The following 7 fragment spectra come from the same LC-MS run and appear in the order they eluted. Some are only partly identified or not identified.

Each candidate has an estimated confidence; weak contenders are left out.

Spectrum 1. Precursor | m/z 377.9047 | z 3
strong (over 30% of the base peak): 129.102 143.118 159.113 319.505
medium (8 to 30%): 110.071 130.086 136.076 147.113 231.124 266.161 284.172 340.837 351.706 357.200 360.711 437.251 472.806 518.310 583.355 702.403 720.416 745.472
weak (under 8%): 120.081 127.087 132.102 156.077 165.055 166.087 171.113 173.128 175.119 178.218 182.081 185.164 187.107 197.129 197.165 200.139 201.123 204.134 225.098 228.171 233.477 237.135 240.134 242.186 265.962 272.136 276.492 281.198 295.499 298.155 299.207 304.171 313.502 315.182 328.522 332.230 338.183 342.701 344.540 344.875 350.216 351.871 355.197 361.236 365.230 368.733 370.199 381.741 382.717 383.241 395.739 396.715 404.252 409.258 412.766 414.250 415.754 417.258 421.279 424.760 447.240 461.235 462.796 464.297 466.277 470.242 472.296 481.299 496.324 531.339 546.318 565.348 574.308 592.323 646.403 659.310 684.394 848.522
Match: AVIKHSLVHK
Estimated probability: 99%
Not ruled out: none
Peaks accounted for: y1-H2O at 129.102, a2 at 143.118, immonium H at 110.071, y6 at 720.416, y6-H2O²⁺ at 351.706, int HSLV at 437.251, y1-NH3 at 130.086, y6-H2O at 702.403, y6²⁺ at 360.711, y1 at 147.113, y2-H2O at 266.161, y2 at 284.172, y5 at 583.355, b2 at 171.113, y5-H2O at 565.348, y8²⁺ at 481.299, y7²⁺ at 424.760, y7-H2O²⁺ at 415.754, int HSL at 338.183, y3 at 383.241, int IKHS at 466.277, y8-H2O²⁺ at 472.296, y4 at 496.324, int LVH at 350.216, b5-H2O at 531.339, y3-H2O at 365.230

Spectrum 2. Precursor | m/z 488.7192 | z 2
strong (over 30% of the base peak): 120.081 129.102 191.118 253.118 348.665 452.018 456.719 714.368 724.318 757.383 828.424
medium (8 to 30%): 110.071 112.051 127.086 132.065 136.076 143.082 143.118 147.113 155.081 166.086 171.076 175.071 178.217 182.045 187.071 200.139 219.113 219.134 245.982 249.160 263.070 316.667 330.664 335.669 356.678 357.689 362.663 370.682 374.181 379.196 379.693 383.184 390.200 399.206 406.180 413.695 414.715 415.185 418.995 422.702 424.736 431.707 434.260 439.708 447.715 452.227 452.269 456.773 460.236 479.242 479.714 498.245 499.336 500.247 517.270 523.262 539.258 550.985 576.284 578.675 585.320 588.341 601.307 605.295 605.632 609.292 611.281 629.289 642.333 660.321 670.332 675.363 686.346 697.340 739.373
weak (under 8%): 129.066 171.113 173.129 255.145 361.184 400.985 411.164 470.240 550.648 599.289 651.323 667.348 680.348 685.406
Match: not identified

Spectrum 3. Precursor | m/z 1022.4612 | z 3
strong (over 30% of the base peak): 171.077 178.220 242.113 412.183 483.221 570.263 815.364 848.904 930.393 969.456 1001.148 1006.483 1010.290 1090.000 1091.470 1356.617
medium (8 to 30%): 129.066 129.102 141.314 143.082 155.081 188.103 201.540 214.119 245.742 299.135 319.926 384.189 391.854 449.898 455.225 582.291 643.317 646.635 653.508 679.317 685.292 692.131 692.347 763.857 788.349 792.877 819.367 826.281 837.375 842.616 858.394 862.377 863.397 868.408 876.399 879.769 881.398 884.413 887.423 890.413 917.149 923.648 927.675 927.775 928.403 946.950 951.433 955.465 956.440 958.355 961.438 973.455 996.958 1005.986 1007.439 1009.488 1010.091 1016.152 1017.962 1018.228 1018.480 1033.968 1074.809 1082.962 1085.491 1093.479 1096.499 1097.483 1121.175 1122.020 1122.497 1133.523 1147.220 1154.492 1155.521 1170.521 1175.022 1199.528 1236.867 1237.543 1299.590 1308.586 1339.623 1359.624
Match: none found

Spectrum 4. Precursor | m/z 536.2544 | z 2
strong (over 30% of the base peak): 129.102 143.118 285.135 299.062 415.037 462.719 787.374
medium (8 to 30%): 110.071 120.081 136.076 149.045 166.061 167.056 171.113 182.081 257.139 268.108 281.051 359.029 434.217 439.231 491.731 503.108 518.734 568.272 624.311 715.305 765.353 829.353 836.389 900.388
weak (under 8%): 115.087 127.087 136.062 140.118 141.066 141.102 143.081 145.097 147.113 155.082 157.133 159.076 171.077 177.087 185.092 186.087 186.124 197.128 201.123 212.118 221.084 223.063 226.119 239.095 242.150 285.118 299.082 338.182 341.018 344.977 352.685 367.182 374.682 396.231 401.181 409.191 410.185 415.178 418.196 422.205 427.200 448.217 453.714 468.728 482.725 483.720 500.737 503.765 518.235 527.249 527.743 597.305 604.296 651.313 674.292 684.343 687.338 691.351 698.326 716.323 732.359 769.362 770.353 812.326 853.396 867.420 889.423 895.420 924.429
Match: FHYRQYSA
Estimated probability: 98%
Not ruled out: none
Peaks accounted for: y6 at 787.374, y7²⁺ at 462.719, b2 at 285.135, a2 at 257.139, immonium Y at 136.076, y5 at 624.311, immonium H at 110.071, immonium F at 120.081, b7²⁺ at 491.731, b6²⁺ at 448.217, y2 at 177.087, b6 at 895.420, y7 at 924.429, b5 at 732.359, precursor-NH3²⁺ at 527.743, b7-H2O²⁺ at 482.725, precursor-H2O²⁺ at 527.249, y6-NH3 at 770.353, y6-H2O at 769.362, y2-H2O at 159.076, y7-H2O²⁺ at 453.714, b4 at 604.296

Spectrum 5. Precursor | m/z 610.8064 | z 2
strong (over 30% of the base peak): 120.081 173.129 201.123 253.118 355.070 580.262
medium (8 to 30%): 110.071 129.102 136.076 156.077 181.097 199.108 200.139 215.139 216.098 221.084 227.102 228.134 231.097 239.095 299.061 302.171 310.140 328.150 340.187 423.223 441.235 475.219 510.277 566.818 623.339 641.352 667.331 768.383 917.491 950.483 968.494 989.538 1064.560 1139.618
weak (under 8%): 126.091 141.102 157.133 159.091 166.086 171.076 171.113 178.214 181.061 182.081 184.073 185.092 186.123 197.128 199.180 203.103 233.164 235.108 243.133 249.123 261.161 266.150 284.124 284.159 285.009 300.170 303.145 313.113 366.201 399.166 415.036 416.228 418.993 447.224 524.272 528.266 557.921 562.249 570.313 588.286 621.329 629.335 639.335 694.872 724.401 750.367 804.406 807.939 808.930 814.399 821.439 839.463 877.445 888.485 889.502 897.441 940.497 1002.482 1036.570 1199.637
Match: TVTPELPTEFS
Estimated probability: 95%
Not ruled out: none
Peaks accounted for: immonium F at 120.081, y5 at 580.262, a2 at 173.129, b2 at 201.123, y2 at 253.118, int TPE at 328.150, b6 at 641.352, int PEL at 340.187, int TPE-H2O at 310.140, int TPEL at 441.235, b6-H2O at 623.339, b3 at 302.171, b9-H2O at 950.483, int PELPTE at 667.331, int PTEF at 475.219, b9 at 968.494, y5-H2O at 562.249, b5 at 528.266, y9-H2O at 1002.482, a9 at 940.497, b8-H2O at 821.439, b3-H2O at 284.159, y2-H2O at 235.108

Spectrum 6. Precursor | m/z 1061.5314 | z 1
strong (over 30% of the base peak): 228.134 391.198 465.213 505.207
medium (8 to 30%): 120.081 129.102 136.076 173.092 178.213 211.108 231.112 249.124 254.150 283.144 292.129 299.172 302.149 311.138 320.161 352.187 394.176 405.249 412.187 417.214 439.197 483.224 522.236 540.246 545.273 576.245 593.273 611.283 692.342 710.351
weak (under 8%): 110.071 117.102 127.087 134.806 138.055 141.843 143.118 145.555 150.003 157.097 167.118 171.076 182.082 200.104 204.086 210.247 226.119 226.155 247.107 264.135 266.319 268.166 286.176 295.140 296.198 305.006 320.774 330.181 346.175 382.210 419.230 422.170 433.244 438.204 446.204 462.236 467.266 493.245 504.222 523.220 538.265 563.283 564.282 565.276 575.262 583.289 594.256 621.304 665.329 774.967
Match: VQYFTAIGY
Estimated probability: 85%
Not ruled out: none
Peaks accounted for: b2 at 228.134, b3 at 391.198, int YFT-H2O at 394.176, int FTA-H2O at 302.149, immonium Y at 136.076, immonium F at 120.081, int QYF at 439.197, int YFT at 412.187, b6 at 710.351, b6-H2O at 692.342, int YFTA at 483.224, int FTA at 320.161, int QYFT at 540.246, y3 at 352.187, int TAI at 286.176, int TAI-H2O at 268.166, b4 at 538.265, int FTAI at 433.244, b5-H2O at 621.304, y1 at 182.082

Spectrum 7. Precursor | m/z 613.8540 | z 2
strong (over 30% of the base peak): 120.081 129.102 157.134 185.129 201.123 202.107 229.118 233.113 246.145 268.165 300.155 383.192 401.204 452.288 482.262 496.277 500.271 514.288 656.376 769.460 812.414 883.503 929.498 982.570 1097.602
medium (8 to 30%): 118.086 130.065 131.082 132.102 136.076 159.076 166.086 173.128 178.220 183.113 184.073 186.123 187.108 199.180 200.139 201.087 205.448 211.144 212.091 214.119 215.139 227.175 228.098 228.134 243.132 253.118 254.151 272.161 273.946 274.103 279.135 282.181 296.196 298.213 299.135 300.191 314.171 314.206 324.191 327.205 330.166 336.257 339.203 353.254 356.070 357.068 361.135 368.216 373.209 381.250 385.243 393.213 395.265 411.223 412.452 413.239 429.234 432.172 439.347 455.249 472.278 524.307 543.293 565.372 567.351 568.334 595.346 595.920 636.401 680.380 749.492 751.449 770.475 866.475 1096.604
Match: ALLPGLIASSADV
Estimated probability: 90%
Not ruled out: none
Peaks accounted for: b2 at 185.129, a2 at 157.134, b5 at 452.288, y2 at 233.113, y10 at 929.498, b6 at 565.372, b8 at 749.492, b4 at 395.265, y1 at 118.086, b3 at 298.213
Another precursor seems to contribute: KLWDIINVNI (2+, m/z 614.36): y1 at 132.102, y2 at 246.145, b4 at 543.293, b5 at 656.376, b6 at 769.460, b7 at 883.503, b8 at 982.570

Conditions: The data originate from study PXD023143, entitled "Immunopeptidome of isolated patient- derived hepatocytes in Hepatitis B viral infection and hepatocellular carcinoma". Sample source (organism): Homo sapiens. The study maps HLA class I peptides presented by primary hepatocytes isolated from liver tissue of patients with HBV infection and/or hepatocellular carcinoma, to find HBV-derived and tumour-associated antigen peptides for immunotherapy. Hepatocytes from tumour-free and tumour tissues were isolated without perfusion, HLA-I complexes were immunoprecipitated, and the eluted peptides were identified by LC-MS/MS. Recorded for this sample: extract: HLA-I bound peptides (immunoprecipitation). Prep note: protease digestion skipped. Fragmentation by HCD; spectra measured on Orbitrap Fusion Lumos.